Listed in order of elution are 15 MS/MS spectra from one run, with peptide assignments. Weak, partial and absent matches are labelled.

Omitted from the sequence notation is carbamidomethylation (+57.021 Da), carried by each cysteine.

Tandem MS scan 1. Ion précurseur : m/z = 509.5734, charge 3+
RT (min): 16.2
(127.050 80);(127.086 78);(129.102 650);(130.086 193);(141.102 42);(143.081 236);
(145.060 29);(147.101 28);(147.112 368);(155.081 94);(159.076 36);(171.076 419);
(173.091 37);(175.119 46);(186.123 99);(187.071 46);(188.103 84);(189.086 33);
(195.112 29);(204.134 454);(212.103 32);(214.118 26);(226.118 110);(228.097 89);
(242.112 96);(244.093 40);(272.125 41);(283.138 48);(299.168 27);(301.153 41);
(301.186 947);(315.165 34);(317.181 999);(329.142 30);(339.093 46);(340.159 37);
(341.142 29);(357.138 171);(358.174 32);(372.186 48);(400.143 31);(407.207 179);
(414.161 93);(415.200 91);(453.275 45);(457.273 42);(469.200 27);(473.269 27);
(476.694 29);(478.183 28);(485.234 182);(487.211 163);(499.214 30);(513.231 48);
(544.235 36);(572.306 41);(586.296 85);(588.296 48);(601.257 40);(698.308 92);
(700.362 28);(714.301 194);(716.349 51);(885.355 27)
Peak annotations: y1 147.112; y2 204.134; y3 317.181; y5 473.269; y6 588.296; y8 716.349; y9²⁺ 407.207; b3 301.153; b4 358.174; b5 487.211; b7²⁺ 329.142; b8 714.301; y1-H2O 129.102; y1-NH3 130.086; y2-H2O 186.123; y3-H2O 299.168; b3-H2O 283.138; b4-H2O 340.159; b4-NH3 341.142; b4-NH3²⁺ 171.076; b5-H2O 469.200; a2 145.060; int. GP-CO 127.086; int. GP 155.081; int. GE-CO 159.076; int. GE 187.071; int. GGP 212.103; int. PGA 226.118; int. P[Oxidation]GG 228.097; int. GAD 244.093; int. DGV 272.125; int. KGE 315.165; int. GEP[Oxidation]G 357.138
Likeliest peptide: GDKGEP[Oxidation]GGPGADGVP[Oxidation]GK
Conf.: uncertain, 60%
Also possible: GDKGEP[Oxidation]GGP[Oxidation]GADGVPGK (outside chance, 10%)
The site of the modification is ambiguous.

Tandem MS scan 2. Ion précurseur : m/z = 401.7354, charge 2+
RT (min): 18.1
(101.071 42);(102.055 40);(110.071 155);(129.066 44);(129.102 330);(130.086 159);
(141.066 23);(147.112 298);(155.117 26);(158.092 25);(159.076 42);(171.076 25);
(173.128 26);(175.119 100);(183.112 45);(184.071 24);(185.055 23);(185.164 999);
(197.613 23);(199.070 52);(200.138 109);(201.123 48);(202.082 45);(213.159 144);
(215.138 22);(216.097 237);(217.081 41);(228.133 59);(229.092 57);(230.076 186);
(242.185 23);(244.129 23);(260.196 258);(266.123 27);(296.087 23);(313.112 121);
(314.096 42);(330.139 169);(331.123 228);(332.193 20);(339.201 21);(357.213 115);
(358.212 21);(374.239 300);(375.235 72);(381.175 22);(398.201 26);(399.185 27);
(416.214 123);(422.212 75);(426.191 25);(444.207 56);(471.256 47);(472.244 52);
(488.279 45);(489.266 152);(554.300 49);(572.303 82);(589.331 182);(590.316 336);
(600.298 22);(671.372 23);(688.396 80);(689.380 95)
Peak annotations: y1 147.112; y2 260.196; y3 374.239; y4 489.266; y5 590.316; y6 689.380; b2 213.159; y1-H2O 129.102; y1-NH3 130.086; y2-H2O 242.185; y3-NH3 357.213; y4-H2O 471.256; y5-H2O 572.303; y6-H2O 671.372; a2 185.164; int. VT-CO 173.128; int. VT-H2O 183.112; int. TN[Deamidated]-H2O 199.070; int. NL-CO 200.138; int. VT 201.123; int. N[Deamidated]N-CO 202.082; int. TN[Deamidated] 217.081; int. NL 228.133; int. N[Deamidated]N 230.076; int. TN[Deamidated]N-H2O 313.112; int. TN[Deamidated]N 331.123; int. TN[Deamidated]NL 444.207
Likeliest peptide: IVTN[Deamidated]NLK
Conf.: probable, 95%
Also possible: none close

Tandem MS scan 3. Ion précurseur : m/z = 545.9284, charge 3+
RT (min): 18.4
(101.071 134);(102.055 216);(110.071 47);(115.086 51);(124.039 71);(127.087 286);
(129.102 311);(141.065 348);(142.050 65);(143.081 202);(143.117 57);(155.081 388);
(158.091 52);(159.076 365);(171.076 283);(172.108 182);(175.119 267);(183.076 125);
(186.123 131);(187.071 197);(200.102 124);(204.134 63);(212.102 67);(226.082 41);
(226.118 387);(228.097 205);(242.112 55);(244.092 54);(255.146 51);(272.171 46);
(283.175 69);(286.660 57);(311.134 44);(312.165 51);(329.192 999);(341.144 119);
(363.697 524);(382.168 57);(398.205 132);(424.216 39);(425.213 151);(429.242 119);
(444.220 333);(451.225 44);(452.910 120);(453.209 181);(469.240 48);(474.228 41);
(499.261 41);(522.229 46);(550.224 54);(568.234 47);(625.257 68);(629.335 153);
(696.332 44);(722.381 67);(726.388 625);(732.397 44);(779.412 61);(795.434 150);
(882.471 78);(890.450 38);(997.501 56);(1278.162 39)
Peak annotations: y1 175.119; y2 272.171; y3 329.192; y4 444.220; y5²⁺ 286.660; y6 629.335; y7 726.388; y7²⁺ 363.697; y9 882.471; y10 997.501; b2 187.071; b4 341.144; b7 568.234; y1-NH3 158.091; y2-NH3 255.146; y3-NH3 312.165; b7-H2O 550.224; a2 159.076; int. PG-CO 127.087; int. GP[Oxidation]-CO 143.081; int. PG 155.081; int. GP[Oxidation] 171.076; int. GK 186.123; int. PGG 212.102; int. GGP[Oxidation] 228.097; int. P[Oxidation]GA 242.112; int. GAD 244.092; int. PGK 283.175; int. PGGP[Oxidation]G 382.168; int. PGKD 398.205; int. PGGP[Oxidation]GA 453.209; imm. E 102.055
Likeliest peptide: GEPGGP[Oxidation]GADGVPGKDGPR
Conf.: uncertain, 60%
Also possible: GEP[Oxidation]GGPGADGVPGKDGPR (outside chance, 15%)
The site of the modification is ambiguous.

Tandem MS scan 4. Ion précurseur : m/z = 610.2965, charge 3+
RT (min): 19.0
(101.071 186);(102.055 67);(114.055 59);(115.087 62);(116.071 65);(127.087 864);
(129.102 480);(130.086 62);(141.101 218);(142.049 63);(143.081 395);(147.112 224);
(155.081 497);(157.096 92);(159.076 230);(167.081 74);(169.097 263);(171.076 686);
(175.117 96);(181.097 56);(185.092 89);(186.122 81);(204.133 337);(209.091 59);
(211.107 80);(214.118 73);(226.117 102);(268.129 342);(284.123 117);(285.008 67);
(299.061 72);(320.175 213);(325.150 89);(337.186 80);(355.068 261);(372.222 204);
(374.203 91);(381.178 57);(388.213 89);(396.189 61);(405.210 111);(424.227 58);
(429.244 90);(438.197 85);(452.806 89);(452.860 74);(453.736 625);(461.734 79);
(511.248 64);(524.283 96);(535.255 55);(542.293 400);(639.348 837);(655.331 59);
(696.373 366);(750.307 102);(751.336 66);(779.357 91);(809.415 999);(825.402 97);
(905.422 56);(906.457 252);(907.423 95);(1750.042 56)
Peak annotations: y1 147.112; y2 204.133; y4 372.222; y5 429.244; y6 542.293; y7 639.348; y7²⁺ 320.175; y8 696.373; y9 809.415; y9²⁺ 405.210; y10 906.457; y10²⁺ 453.736; b2 157.096; y1-NH3 130.086; y2-H2O 186.122; y18-H2O²⁺ 779.357; b11-H2O 905.422; a2 129.102; int. GP-CO 127.087; int. PA-CO 141.101; int. P[Oxidation]G-CO 143.081; int. GP 155.081; int. PA 169.097; int. P[Oxidation]G 171.076; int. PP[Oxidation] 211.107; int. AGP 226.117; int. GPP[Oxidation] 268.129; int. P[Oxidation]GP[Oxidation] 284.123; int. GPP[Oxidation]G 325.150; int. PP[Oxidation]GP[Oxidation] 381.178; int. P[Oxidation]GPAG 396.189; int. P[Oxidation]GPP[Oxidation]G 438.197
Likeliest peptide: VGPP[Oxidation]GP[Oxidation]SGNAGPP[Oxidation]GPP[Oxidation]GPAGK
Conf.: outside chance, 30%
Also possible: VGP[Oxidation]P[Oxidation]GPSGNAGPP[Oxidation]GPP[Oxidation]GPAGK (outside chance, 30%); VGPP[Oxidation]GPSGNAGP[Oxidation]P[Oxidation]GPP[Oxidation]GPAGK (outside chance, 10%)
The site of the modification is ambiguous.

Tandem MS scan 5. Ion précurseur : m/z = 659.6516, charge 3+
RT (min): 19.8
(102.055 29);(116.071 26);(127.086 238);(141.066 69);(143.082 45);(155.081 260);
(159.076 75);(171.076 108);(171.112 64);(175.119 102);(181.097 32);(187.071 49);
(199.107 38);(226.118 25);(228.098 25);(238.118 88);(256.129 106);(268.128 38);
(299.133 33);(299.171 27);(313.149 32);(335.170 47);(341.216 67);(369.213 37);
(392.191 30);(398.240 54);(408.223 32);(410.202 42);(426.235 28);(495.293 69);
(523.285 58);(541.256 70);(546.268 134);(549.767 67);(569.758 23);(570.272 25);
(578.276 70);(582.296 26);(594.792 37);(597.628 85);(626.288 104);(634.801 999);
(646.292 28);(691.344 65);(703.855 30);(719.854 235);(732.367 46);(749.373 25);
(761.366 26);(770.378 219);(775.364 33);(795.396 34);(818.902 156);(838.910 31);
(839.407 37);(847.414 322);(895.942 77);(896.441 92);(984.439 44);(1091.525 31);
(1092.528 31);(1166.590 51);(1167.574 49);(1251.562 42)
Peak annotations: y1 175.119; y6 546.268; y11²⁺ 549.767; y12²⁺ 578.276; y13²⁺ 634.801; y14²⁺ 691.344; y15²⁺ 719.854; y16²⁺ 770.378; y17²⁺ 818.902; y18²⁺ 847.414; y19²⁺ 895.942; y19³⁺ 597.628; b2 187.071; y10-NH3 984.439; y11-NH3²⁺ 541.256; y12-NH3²⁺ 569.758; y13-NH3 1251.562; y13-NH3²⁺ 626.288; y16-H2O²⁺ 761.366; a2 159.076; a3 256.129; int. PG-CO 127.086; int. P[Oxidation]G-CO 143.082; int. PG 155.081; int. P[Oxidation]G 171.076; int. GL 171.112; int. PT-H2O 181.097; int. PT 199.107; int. GGP[Oxidation] 228.098; int. P[Oxidation]GP 268.128; int. GPTG 313.149; int. PTGL 369.213; int. PGPTG 410.202; int. PGPTGL 523.285; imm. E 102.055; y19²⁺ iso1 896.441
Likeliest peptide: GEPGPTGLP[Oxidation]GPP[Oxidation]GERGGP[Oxidation]GSR
Conf.: favoured, 75%
Also possible: none close

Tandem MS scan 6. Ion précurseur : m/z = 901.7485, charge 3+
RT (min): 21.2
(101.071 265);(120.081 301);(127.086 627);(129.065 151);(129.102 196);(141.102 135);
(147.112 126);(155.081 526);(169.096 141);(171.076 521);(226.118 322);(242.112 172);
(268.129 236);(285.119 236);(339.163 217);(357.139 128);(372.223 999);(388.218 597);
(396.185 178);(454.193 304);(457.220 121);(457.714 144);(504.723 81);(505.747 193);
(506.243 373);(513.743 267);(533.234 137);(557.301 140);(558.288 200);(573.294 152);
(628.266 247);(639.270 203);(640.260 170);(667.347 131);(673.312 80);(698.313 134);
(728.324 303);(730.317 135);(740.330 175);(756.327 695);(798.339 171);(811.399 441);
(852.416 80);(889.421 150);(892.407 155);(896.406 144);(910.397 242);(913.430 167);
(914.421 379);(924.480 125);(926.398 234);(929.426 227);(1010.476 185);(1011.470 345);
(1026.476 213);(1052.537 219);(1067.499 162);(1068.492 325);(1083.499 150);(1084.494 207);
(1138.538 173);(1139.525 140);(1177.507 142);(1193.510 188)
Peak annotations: y1 147.112; y4 372.223; y6 557.301; y10 913.430; y10²⁺ 457.220; y11 1010.476; y11²⁺ 505.747; y12 1067.499; y13 1138.538; y20²⁺ 889.421; b2 129.065; b3 242.112; b8 756.327; b10 926.398; b13 1193.510; y1-H2O 129.102; y10-NH3 896.406; a2 101.071; a8 728.324; int. GPA 226.118; int. P[Oxidation]GP 268.129; int. P[Oxidation]GPA 339.163; int. AP[Oxidation]GD 357.139; int. P[Oxidation]GPAG 396.185; int. PP[Oxidation]GAD 454.193; int. P[Oxidation]GDRGE 628.266; imm. F 120.081
Likeliest peptide: GAP[Oxidation]GDRGEP[Oxidation]GPP[Oxidation]GPAGFAGPP[Oxidation]GADGQPGAK
Conf.: outside chance, 15%
Also possible: GAP[Oxidation]GDRGEP[Oxidation]GPP[Oxidation]GPAGFAGPPGADGQP[Oxidation]GAK (outside chance, 10%)
The site of the modification is ambiguous.

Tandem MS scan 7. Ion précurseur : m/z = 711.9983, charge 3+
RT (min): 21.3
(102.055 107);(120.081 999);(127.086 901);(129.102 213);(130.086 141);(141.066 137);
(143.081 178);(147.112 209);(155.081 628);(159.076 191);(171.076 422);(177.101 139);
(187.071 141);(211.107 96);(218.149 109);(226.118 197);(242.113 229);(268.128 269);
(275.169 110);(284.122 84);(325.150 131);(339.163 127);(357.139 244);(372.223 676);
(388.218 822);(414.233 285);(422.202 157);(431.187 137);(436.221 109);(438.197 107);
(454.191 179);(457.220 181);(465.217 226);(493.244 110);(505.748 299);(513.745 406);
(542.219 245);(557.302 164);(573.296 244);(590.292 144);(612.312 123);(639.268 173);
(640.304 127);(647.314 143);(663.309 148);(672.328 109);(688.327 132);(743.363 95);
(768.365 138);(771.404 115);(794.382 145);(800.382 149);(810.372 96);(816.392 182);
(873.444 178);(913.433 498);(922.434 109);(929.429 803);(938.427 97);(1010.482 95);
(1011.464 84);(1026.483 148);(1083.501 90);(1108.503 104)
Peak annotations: nothing assigned
Likeliest peptide: unassigned

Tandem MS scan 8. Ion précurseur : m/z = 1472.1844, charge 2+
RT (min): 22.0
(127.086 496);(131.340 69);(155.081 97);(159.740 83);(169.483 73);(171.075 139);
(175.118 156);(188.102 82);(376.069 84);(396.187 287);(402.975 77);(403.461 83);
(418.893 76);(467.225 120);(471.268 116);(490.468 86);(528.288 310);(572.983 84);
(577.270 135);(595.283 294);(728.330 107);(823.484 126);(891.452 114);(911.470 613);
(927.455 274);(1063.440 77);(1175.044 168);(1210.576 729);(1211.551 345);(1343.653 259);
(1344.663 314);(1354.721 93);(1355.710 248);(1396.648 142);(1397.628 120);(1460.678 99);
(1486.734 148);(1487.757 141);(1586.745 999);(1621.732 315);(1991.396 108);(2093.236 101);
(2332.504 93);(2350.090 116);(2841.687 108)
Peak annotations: y1 175.118; y5 471.268; y6 528.288; y10 911.470; y13 1210.576; y15 1396.648; y25²⁺ 1175.044; b2 155.081; b5 396.187; b6 467.225; b8 595.283; b8-H2O 577.270; b19-H2O 1586.745; a2 127.086; int. P[Oxidation]G 171.075
Likeliest peptide: GPP[Oxidation]GAAGAP[Oxidation]GPQGFQGPAGEP[Oxidation]GEPGQTGPAGAR
Conf.: outside chance, 35%
Also possible: none close

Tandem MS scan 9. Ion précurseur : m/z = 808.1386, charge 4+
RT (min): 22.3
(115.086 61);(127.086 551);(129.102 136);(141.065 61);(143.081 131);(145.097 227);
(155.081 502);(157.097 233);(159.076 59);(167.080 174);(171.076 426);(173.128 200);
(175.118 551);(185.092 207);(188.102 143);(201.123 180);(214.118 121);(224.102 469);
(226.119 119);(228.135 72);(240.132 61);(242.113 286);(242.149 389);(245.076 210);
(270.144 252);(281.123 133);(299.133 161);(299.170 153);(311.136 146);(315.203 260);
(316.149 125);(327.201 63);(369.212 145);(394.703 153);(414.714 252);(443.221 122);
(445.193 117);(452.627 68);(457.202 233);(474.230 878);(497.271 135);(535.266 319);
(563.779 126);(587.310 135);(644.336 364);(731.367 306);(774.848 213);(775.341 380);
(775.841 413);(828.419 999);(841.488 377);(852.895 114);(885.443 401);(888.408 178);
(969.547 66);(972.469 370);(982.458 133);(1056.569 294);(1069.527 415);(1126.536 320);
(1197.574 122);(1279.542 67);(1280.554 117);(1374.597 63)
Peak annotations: y1 175.118; y4 474.230; y5 587.310; y6 644.336; y7 731.367; y8 828.419; y8²⁺ 414.714; y9 885.443; y9²⁺ 443.221; y10 972.469; y11 1069.527; y11²⁺ 535.266; y12 1126.536; y12²⁺ 563.779; y13 1197.574; b2 155.081; b3 242.113; b4 299.133; b14 1279.542; b17²⁺ 774.848; b19²⁺ 852.895; b20²⁺ 888.408; y4-NH3 457.202; b3-H2O 224.102; b4-H2O 281.123; b15-H2O 1374.597; a2 127.086; a3 214.118; int. GV-CO 129.102; int. GT-H2O 141.065; int. GP[Oxidation]-CO 143.081; int. GV 157.097; int. GT 159.076; int. PS-H2O 167.080; int. GP[Oxidation] 171.076; int. PS 185.092; int. AGP 226.119; int. VGA 228.135; int. P[Oxidation]GV 270.144; int. VVGA 327.201; int. P[Oxidation]GVV 369.212; int. P[Oxidation]GVVGA 497.271
Likeliest peptide: GPSGP[Oxidation]P[Oxidation]GPDGNKGEP[Oxidation]GVVGAVGTAGPSGPSGLP[Oxidation]GER
Conf.: outside chance, 35%
Also possible: GPSGPP[Oxidation]GP[Oxidation]DGNKGEP[Oxidation]GVVGAVGTAGPSGPSGLP[Oxidation]GER (outside chance, 35%)
The site of the modification is ambiguous.

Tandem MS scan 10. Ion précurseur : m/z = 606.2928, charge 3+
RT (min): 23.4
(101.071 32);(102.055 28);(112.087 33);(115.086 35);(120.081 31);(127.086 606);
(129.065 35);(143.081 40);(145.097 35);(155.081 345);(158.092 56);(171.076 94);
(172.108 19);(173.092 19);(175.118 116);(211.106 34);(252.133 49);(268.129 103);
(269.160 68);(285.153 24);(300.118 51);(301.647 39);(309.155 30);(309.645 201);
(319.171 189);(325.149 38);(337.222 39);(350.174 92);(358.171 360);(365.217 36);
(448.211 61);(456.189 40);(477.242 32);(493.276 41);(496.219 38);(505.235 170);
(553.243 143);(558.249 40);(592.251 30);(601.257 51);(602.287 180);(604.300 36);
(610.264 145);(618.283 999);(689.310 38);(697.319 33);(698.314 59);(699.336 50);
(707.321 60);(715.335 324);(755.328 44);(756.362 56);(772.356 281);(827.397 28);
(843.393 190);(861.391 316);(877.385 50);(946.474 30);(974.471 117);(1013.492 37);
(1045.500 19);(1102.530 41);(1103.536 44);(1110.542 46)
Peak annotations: y1 175.118; y3 319.171; y4 448.211; y5 505.235; y6 618.283; y6²⁺ 309.645; y7 715.335; y7²⁺ 358.171; y8 772.356; y9 843.393; y11 1013.492; y12 1110.542; y13²⁺ 604.300; b2 155.081; b3 268.129; b4 325.149; b6 553.243; b7 610.264; b8 707.321; b10 861.391; b11 974.471; b13 1102.530; y1-NH3 158.092; y6-NH3 601.257; y7-H2O 697.319; y7-NH3 698.314; y8-NH3 755.328; b7-H2O 592.251; b8-H2O 689.310; a2 127.086; a11 946.474; int. AG-CO 101.071; int. AG 129.065; int. P[Oxidation]G-CO 143.081; int. P[Oxidation]G 171.076; int. PP[Oxidation] 211.106; int. GPP 252.133; int. P[Oxidation]GE 300.118; int. GPPG 309.155; int. PPGL 365.217; int. P[Oxidation]GPMG 456.189; int. PPGLAG 493.276; int. PP[Oxidation]GPM 496.219; imm. E 102.055; imm. R-NH3 112.087; b13 iso1 1103.536
Likeliest peptide: GPP[Oxidation]GPMGPPGLAGPP[Oxidation]GESGR
Conf.: uncertain, 60%
Also possible: GPPGPM[Oxidation]GPPGLAGPP[Oxidation]GESGR (outside chance, 5%)
The site of the modification is ambiguous.

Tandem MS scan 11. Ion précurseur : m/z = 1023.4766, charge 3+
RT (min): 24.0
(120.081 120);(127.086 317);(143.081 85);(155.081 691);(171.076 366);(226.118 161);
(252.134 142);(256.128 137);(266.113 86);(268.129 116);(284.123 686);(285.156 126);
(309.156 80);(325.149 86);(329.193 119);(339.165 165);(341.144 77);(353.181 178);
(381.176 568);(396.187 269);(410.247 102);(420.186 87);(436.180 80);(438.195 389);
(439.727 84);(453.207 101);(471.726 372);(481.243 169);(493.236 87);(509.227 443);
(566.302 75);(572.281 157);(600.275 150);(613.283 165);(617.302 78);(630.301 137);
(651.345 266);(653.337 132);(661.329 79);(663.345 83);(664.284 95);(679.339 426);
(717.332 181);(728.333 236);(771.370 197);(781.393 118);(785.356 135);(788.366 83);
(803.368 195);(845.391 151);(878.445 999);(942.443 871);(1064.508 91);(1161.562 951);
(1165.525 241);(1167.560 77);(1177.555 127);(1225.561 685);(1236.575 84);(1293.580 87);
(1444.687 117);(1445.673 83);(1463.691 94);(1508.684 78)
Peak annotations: y3 329.193; y6 630.301; y7 717.332; y8 788.366; y9 845.391; y10 942.443; y10²⁺ 471.726; y13 1225.561; y13²⁺ 613.283; y16 1508.684; y17²⁺ 803.368; b8 679.339; b16 1463.691; y6-CH4SO 566.302; y7-CH4SO 653.337; y9-CH4SO 781.393; y10-CH4SO 878.445; y10-CH4SO²⁺ 439.727; y12-CH4SO 1064.508; y13-CH4SO 1161.562; y17-CH4SO²⁺ 771.370; b8-H2O 661.329; b16-H2O 1445.673; a8 651.345; int. PGA 226.118; int. GPP 252.134; int. PGE-H2O 266.113; int. P[Oxidation]GP 268.129; int. PGE 284.123; int. GPPG 309.156; int. GPP[Oxidation]G 325.149; int. PP[Oxidation]GA 339.165; int. GEPG 341.144; int. P[Oxidation]GPP[Oxidation] 381.176; int. P[Oxidation]GPQ 396.187; int. P[Oxidation]GPP[Oxidation]G 438.195; int. P[Oxidation]GPQG 453.207; int. P[Oxidation]GPQGF 600.275; imm. F 120.081
Likeliest peptide: GLP[Oxidation]GPP[Oxidation]GAP[Oxidation]GPQGFQGPPGEPGEPGASGPM[Oxidation]GPR
Conf.: outside chance, 35%
Also possible: none close

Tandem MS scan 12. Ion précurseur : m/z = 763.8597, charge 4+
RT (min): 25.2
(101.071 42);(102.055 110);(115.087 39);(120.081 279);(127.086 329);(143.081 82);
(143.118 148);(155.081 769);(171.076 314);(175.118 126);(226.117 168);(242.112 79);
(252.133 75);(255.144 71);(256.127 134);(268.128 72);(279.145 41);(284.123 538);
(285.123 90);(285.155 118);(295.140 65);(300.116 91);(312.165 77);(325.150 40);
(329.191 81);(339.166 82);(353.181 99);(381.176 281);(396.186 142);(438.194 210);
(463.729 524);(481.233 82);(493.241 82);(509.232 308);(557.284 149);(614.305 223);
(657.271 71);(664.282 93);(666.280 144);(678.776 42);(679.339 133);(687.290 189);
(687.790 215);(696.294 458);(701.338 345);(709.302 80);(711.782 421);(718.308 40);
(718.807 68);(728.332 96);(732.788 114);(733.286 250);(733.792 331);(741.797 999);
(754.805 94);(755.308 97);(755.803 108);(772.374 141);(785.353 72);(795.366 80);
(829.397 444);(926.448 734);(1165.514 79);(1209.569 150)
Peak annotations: y1 175.118; y3 329.191; y5 557.284; y5²⁺ 279.145; y6 614.305; y7 701.338; y8 772.374; y9 829.397; y10 926.448; y10²⁺ 463.729; y13 1209.569; y17²⁺ 795.366; b8 679.339; y2-NH3 255.144; y3-NH3 312.165; a2 143.118; int. PGA 226.117; int. P[Oxidation]GA 242.112; int. GPP 252.133; int. P[Oxidation]GP 268.128; int. PGE 284.123; int. GPP[Oxidation]G 325.150; int. PP[Oxidation]GA 339.166; int. P[Oxidation]GPP[Oxidation] 381.176; int. P[Oxidation]GPQ 396.186; int. P[Oxidation]GPP[Oxidation]G 438.194; int. P[Oxidation]GPP[Oxidation]GA 509.232; imm. Q 101.071; imm. E 102.055; imm. F 120.081
Likeliest peptide: GLP[Oxidation]GPP[Oxidation]GAP[Oxidation]GPQGFQGPPGEPGEPGASGPMGPR
Conf.: outside chance, 35%
Also possible: none close

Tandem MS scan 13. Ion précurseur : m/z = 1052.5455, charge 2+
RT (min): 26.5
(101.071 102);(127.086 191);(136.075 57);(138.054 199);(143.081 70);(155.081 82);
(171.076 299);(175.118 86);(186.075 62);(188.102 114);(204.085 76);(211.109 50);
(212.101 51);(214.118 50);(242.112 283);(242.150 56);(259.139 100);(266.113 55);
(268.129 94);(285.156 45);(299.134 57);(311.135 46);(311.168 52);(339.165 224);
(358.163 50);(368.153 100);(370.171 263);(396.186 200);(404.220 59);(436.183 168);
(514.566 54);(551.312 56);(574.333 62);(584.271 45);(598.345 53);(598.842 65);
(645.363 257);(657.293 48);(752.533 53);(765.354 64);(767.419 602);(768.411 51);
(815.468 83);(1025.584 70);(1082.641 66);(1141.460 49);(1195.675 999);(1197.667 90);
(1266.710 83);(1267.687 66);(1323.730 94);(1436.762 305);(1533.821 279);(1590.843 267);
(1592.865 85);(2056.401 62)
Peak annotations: y1 175.118; y4 404.220; y6 574.333; y7 645.363; y9 815.468; y11 1025.584; y12 1082.641; y13 1195.675; y13²⁺ 598.345; y14 1266.710; y15 1323.730; y16 1436.762; y17 1533.821; y17²⁺ 767.419; y18 1590.843; b5-H2O 368.153; int. GP-CO 127.086; int. P[Oxidation]G-CO 143.081; int. GP 155.081; int. P[Oxidation]G 171.076; int. PP[Oxidation] 211.109; int. P[Oxidation]GA 242.112; int. GIA 242.150; int. GPP[Oxidation] 268.129; int. GAP[Oxidation]G 299.134; int. PP[Oxidation]GA 339.165; int. P[Oxidation]GAQ 370.171; int. QGPP[Oxidation] 396.186; int. P[Oxidation]GPLGI 551.312; imm. Q 101.071; y13²⁺ iso1 598.842
Likeliest peptide: GSP[Oxidation]GAQGPP[Oxidation]GAP[Oxidation]GPLGIAGITGAR
Conf.: favoured, 65%
Also possible: none close

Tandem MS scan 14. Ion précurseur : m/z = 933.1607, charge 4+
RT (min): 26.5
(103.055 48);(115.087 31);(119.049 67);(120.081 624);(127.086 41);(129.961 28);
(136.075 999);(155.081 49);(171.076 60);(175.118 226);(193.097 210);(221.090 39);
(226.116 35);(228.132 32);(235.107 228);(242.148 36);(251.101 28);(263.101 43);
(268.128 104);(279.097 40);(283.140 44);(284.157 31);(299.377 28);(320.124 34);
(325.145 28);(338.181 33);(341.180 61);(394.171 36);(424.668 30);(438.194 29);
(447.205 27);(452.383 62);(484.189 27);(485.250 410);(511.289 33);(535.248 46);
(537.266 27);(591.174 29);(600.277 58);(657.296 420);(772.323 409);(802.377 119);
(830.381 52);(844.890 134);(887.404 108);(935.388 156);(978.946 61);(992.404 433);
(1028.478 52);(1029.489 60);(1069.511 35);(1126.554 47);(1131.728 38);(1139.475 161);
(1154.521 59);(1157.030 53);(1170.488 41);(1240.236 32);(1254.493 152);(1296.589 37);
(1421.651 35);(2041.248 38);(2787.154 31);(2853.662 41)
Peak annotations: y1 175.118; y2 338.181; y3 485.250; y4 600.277; y5 657.296; y6 772.323; y7 935.388; y8 992.404; y9 1139.475; y10 1254.493; b2 155.081; b3 283.140; b9 830.381; b10 887.404; b13 1154.521; b16 1421.651; b19²⁺ 844.890; b27²⁺ 1157.030; a2 127.086; int. P[Oxidation]G 171.076; int. GY-CO 193.097; int. GY 221.090; int. PQ 226.116; int. DF-CO 235.107; int. YD-CO 251.101; int. DF 263.101; int. GPP[Oxidation] 268.128; int. YD 279.097; int. DFG 320.124; int. PGVS 341.180; int. P[Oxidation]GP[Oxidation]PG 438.194; int. PP[Oxidation]GP[Oxidation]PG 535.248; imm. F 120.081; imm. Y 136.075
Likeliest peptide: GPQGHQGPAGPP[Oxidation]GP[Oxidation]PGP[Oxidation]PGP[Oxidation]PGVSGGGYDFGYDGDFYR
Conf.: outside chance, 10%
Also possible: GPQGHQGPAGP[Oxidation]PGPP[Oxidation]GP[Oxidation]PGP[Oxidation]PGVSGGGYDFGYDGDFYR (outside chance, 10%); GPQGHQGPAGP[Oxidation]PGP[Oxidation]PGPP[Oxidation]GP[Oxidation]PGVSGGGYDFGYDGDFYR (outside chance, 10%); GPQGHQGPAGP[Oxidation]PGP[Oxidation]PGP[Oxidation]PGPP[Oxidation]GVSGGGYDFGYDGDFYR (outside chance, 10%)
The site of the modification is ambiguous.

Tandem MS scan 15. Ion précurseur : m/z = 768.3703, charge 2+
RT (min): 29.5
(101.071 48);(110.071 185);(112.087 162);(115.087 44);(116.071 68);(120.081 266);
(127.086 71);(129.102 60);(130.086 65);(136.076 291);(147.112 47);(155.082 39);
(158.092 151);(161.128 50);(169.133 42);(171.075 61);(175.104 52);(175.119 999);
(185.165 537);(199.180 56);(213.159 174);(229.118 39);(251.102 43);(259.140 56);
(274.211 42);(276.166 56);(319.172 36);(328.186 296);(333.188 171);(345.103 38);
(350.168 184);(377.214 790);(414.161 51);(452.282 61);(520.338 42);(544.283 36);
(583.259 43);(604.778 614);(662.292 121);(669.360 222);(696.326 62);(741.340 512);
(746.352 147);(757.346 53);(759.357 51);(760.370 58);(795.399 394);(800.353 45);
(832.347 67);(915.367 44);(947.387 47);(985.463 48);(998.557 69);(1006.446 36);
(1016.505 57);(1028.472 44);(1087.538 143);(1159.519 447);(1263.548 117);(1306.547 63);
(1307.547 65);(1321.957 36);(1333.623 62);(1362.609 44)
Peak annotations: y1 175.119; y2 276.166; y3 377.214; y6 696.326; y7 795.399; y10²⁺ 604.778; y11²⁺ 662.292; b2 213.159; b3 328.186; b6 741.340; b10 1159.519; y1-NH3 158.092; y2-NH3 259.140; y8-NH3 915.367; y9-NH3 1028.472; y11-NH3 1306.547; a2 185.165; precursor-H2O²⁺ 759.357; int. LD[Cation:Na] 251.102; int. LD[Cation:Na]V 350.168; int. YLD[Cation:Na] 414.161; imm. R-NH3 112.087; imm. F 120.081; imm. Y 136.076; y11-NH3 iso1 1307.547
Likeliest peptide: LVDYLDVGFDTTR plus a sodium ion in place of a proton (+21.982 Da), site not determined
Conf.: probable, 90%
Also possible: none close

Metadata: This sample is of Homo sapiens origin. Conditions of this sample: material: normal palmar fascia explant tissue; clinical group: normal (carpal tunnel surgery control). The peptides come from proteins digested with trypsin. These spectra were measured on Q Exactive.